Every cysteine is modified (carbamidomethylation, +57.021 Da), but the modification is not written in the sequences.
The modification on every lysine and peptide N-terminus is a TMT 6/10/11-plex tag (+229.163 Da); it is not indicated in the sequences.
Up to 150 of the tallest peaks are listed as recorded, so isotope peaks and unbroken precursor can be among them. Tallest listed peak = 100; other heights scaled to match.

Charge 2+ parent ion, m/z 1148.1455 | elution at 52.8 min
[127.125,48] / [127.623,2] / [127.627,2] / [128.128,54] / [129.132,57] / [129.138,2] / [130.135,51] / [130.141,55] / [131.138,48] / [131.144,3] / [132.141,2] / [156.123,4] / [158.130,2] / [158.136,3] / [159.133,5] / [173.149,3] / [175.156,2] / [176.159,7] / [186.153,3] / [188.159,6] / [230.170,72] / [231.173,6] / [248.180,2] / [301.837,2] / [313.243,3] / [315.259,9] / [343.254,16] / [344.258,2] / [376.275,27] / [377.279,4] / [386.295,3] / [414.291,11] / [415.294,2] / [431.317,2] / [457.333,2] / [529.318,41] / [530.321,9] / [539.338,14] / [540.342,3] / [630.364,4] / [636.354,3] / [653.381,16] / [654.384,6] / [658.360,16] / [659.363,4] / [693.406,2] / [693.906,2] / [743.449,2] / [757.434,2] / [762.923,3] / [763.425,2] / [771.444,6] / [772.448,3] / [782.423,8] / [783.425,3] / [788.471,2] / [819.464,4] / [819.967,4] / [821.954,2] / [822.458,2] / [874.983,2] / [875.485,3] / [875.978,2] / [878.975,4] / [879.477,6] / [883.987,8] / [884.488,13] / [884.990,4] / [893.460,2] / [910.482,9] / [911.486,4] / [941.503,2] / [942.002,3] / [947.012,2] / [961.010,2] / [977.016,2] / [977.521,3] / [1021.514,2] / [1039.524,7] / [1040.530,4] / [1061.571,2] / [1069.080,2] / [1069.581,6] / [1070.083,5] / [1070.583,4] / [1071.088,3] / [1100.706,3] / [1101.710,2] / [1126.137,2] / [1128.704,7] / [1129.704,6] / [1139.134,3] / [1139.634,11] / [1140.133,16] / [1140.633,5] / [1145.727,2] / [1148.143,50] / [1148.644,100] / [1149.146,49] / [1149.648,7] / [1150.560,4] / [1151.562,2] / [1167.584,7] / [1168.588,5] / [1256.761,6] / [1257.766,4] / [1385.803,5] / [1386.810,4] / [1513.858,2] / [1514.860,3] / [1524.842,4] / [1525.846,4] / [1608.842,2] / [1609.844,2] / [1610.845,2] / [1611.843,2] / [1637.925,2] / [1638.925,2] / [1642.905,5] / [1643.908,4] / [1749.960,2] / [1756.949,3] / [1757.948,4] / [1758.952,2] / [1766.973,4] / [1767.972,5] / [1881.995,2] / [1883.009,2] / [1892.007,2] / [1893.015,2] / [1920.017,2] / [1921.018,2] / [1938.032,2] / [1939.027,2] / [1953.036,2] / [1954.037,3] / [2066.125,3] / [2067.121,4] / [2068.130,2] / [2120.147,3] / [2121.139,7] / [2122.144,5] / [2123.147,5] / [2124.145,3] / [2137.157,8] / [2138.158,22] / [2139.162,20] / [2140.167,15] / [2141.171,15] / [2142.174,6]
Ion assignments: y1 +K 376.275, y2 +Y 539.338, y3 +N 653.381, y4 +E 782.423, y5 +Q 910.482, y6 +E 1039.524, y7 +Q 1167.584, y8 +K 1524.842, y8(2+) 762.923, y9 +L 1637.925, y9(2+) 819.464, y10 +E 1766.973, y10(2+) 883.987, y11 +D 1881.995, y11(2+) 941.503, y12 +A 1953.036, y12(2+) 977.016, b1 +L 343.254, b2 +A 414.291, b3 +D 529.318, b4 +E 658.360, b5 +L 771.444, b6 +K 1128.704, b7 +Q 1256.761, b8 +E 1385.803, b8(2+) 693.406, b9 +Q 1513.858, b9(2+) 757.434, b10 +E 1642.905, b10(2+) 821.954, b11 +N 1756.949, b11(2+) 878.975, b12 +Y 1920.017, y3-NH3 636.354, y5-NH3 893.460, y6-H2O 1021.514, y7-NH3 1150.560, y10-H2O(2+) 874.983, a1 315.259, a2 386.295, a4 630.364, a5 743.449, a6 1100.706, a12 1892.007, precursor-H2O(2+) 1139.134, precursor-NH3(2+) 1139.634, precursor(2+) 1148.143, cleaved tag 230.170, reporter ion 127.125, reporter ion 128.128, reporter ion 129.132, reporter ion 129.138, reporter ion 130.135, reporter ion 130.141, reporter ion 131.138, reporter ion 131.144, reporter ion isotope 132.141, cleaved tag isotope 231.173, b1 isotope 344.258, y1 isotope 377.279, b2 isotope 415.294, b3 isotope 530.321, y2 isotope 540.342, y3 isotope 654.384, b4 isotope 659.363, b8(2+) isotope 693.906, y8(2+) isotope 763.425, b5 isotope 772.448, y4 isotope 783.425, y9(2+) isotope 819.967, b10(2+) isotope 822.458, y10-H2O(2+) isotope 875.485, b11(2+) isotope 879.477, y10(2+) isotope 884.488, y10(2+) 2nd isotope 884.990, y5 isotope 911.486, y11(2+) isotope 942.002, y12(2+) isotope 977.521, y6 isotope 1040.530, a6 isotope 1101.710, b6 isotope 1129.704, precursor-NH3(2+) isotope 1140.133, precursor-NH3(2+) 2nd isotope 1140.633, precursor(2+) isotope 1148.644, precursor(2+) 2nd isotope 1149.146, precursor(2+) 3rd isotope 1149.648, y7-NH3 isotope 1151.562, y7 isotope 1168.588, b7 isotope 1257.766, b8 isotope 1386.810, y8 isotope 1525.846, y9 isotope 1638.925, b10 isotope 1643.908, b11 isotope 1757.948, b11 2nd isotope 1758.952, y10 isotope 1767.972, y11 isotope 1883.009, a12 isotope 1893.015, b12 isotope 1921.018, y12 isotope 1954.037
Suggested sequence: LADELKQEQENYK [very strong, 99%]
Elemental formula: C93[13C]12H170N21[15N]3O32
Monoisotopic mass: 2294.2727 Da
Precursor error: +1.6 ppm
Intensity explained: 83%
Bond coverage: 12 of 12
From protein: Paramyosin (A0A286QYA2)
Location: 688-700
Residues the ladder does not order: none

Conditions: The analysed material came from Haliotis discus hannai. Cleaved with trypsin. The fragmentation method was HCD, and the measurements were made on LTQ FT.